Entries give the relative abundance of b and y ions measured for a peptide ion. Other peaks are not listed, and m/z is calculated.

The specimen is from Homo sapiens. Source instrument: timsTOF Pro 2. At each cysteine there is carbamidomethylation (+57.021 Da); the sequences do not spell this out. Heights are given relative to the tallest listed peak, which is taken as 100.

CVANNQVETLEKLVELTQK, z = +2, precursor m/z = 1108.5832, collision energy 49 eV
376.219 50 y3+
618.346 39 y5+
687.288 56 b6+
717.414 63 y6+
830.498 100 y7+
1087.636 68 y9+
1129.531 66 b10+
1386.668 24 b12+
1430.810 50 y12+
1499.752 37 b13+

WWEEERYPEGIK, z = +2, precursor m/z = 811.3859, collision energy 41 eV
317.218 51 y3+
502.208 26 b3+
543.314 58 y5+
706.377 57 y6+
760.294 25 b5+
862.478 86 y7+
916.395 65 b6+
991.521 58 y8+
1079.458 67 b7+
1176.511 24 b8+
1249.606 26 y10+
1305.553 100 b9+
1362.575 31 b10+
1435.685 44 y11+
1475.659 27 b11+

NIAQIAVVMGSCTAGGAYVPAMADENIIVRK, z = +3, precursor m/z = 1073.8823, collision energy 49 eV
299.171 52 b3+
303.214 76 y2+
427.230 66 b4+
540.314 70 b5+
611.351 61 b6+
678.869 100 y12++
710.420 52 b7+
809.488 66 b8+
873.964 51 y16++
902.475 35 y17++
940.528 40 b9+
986.563 41 y8+
997.550 40 b10+
1068.532 48 y20++
1112.048 48 y21++
1140.559 30 y22++
1188.641 55 y10+
1206.079 34 y23++
1255.614 65 y24++
1305.148 64 y25++
1340.666 57 y26++
1356.730 17 y12+
1397.208 52 y27++
1461.238 31 y28++
1496.756 39 y29++

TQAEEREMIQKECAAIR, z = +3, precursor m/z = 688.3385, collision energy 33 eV
288.203 47 y2+
359.240 7 y3+
488.214 69 b8++
544.756 72 b9++
544.798 56 y9++
590.308 61 y5+
610.318 54 y10++
672.832 76 b11++
719.350 94 y6+
752.890 57 y12++
817.369 72 b13++
844.380 52 b7+
847.445 83 y7+
917.451 63 y15++
944.948 50 b16++
975.420 85 b8+
975.504 100 y8+
1088.504 75 b9+
1216.563 29 b10+

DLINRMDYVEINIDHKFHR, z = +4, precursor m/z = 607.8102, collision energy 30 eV
229.118 70 b2+
312.178 42 y2+
342.202 23 b3+
362.704 42 y5++
533.781 94 y8++
587.341 53 y4+
590.323 100 y9++
612.346 20 b5+
654.844 35 y10++
704.378 35 y11++
724.400 25 y5+
743.387 26 b6+
785.910 25 y12++
839.427 40 y6+
843.423 27 y13++
858.414 56 b7+
952.511 15 y7+
1021.477 16 b8+
1066.554 32 y8+
1120.546 26 b9+
1249.588 5 b10+

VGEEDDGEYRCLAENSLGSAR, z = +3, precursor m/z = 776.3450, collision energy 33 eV
286.140 87 b3+
333.188 30 y3+
390.210 83 y4+
415.182 43 b4+
503.294 38 y5+
530.209 54 b5+
590.326 48 y6+
645.236 53 b6+
655.751 46 b11++
667.336 71 y12++
702.258 57 b7+
704.369 47 y7+
712.293 59 b12++
747.812 83 b13++
748.867 57 y13++
812.333 50 b14++
831.300 52 b8+
833.411 76 y8+
841.899 100 y15++
869.355 68 b15++
899.413 70 y16++
904.448 19 y9+
912.871 42 b16++
956.926 62 y17++
1021.448 47 y18++
1076.958 7 b20++
1085.969 51 y19++
1114.480 51 y20++
1494.617 37 b13+

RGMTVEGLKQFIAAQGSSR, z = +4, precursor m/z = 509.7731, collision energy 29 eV
406.204 100 y4+
534.263 28 y5+
545.286 63 b5+
550.798 93 b10++
605.300 50 y6+
624.332 63 b11++
674.329 50 b6+
676.337 52 y7+
681.878 75 y13++
716.392 63 b13++
731.350 22 b7+
751.911 66 b14++
844.435 75 b8+
844.451 29 b16++
972.530 73 b9+
1064.548 32 y10+

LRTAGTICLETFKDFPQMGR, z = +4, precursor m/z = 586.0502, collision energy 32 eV
270.192 73 b2+
588.292 60 y5+
600.346 69 b6+
678.324 84 y11++
713.430 53 b7+
734.866 65 y12++
735.361 100 y6+
814.882 99 y13++
850.388 75 y7+
1115.588 30 b10+
1226.599 94 y10+

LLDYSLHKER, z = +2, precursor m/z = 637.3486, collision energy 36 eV
304.162 82 y2+
342.202 86 b3+
432.257 54 y3+
505.266 71 b4+
569.315 100 y4+
682.399 94 y5+
769.432 75 y6+
842.441 56 b7+
932.495 67 y7+
970.536 53 b8+
1047.522 53 y8+
1160.606 11 y9+

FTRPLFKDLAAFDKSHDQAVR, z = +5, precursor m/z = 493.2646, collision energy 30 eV
381.719 74 b6++
502.277 29 b4+
588.310 100 y5+
601.799 56 y10++
615.361 66 b5+
637.318 50 y11++
672.836 22 y12++
725.369 14 y6+
762.430 39 b6+
812.401 39 y7+
869.470 38 b15++
1005.552 48 b8+

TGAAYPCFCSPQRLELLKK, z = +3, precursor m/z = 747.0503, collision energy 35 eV
301.151 56 b4+
450.305 100 y7++
464.214 60 b5+
561.267 49 b6+
839.942 71 y13++
888.468 75 y14++
970.000 54 y15++
1005.519 42 y16++
1041.037 70 y17++
1069.548 85 y18++

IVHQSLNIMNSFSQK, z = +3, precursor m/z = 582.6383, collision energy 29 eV
509.272 100 y4+
596.304 63 y5+
710.347 52 y6+
792.436 48 b7+
905.520 32 b8+

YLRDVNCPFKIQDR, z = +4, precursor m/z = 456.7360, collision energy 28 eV
330.195 100 y5++
403.730 6 y6++
418.204 44 y3+
433.256 73 b3+
452.256 37 y7++
531.289 42 y4+
532.271 61 y8++
548.283 44 b4+
647.324 46 b10++
647.351 47 b5+
659.383 58 y5+
761.394 70 b6+
806.452 39 y6+
903.505 35 y7+
1165.546 40 b9+